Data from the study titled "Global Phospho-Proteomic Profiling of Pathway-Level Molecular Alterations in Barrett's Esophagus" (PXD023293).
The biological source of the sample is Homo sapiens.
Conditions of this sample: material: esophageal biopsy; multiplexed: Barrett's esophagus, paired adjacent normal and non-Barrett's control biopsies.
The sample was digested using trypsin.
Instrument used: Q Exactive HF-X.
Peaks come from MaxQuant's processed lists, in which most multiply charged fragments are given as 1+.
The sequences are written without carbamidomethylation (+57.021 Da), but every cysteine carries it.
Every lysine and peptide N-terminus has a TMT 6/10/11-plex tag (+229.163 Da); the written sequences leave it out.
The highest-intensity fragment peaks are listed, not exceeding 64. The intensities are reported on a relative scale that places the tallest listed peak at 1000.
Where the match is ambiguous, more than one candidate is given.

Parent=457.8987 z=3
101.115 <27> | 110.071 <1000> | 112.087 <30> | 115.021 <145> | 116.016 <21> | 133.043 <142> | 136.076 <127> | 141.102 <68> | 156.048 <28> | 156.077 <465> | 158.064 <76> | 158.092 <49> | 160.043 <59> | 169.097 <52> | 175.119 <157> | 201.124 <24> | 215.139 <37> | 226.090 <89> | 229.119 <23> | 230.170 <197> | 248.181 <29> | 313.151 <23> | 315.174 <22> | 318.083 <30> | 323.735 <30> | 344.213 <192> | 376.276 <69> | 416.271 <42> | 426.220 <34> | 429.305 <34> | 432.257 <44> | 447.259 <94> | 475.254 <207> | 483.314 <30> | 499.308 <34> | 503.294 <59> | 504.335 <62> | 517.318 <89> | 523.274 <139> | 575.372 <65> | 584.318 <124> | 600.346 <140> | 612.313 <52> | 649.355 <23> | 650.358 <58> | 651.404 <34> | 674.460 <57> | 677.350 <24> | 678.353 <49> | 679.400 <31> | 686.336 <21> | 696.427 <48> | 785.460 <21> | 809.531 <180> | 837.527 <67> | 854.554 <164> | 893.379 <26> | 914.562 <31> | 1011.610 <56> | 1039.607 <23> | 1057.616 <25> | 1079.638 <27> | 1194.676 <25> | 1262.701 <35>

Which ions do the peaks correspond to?
  175.119 y_1 +R
  432.257 y_4 +SGI
  503.294 y_5 +A
  600.346 y_6 +P
  344.213 b_1 +N
  475.254 b_2 +M
  612.313 b_3 +H
  158.092 y_1-17
  447.259 a_2
  584.318 a_3
  313.151 int PASG
  110.071 Imm-H
  112.087 Imm-R-17
  133.043 Imm-C(cam)
  230.170 tag ion

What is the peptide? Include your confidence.
NMHCPASGIR (very strong, 99%)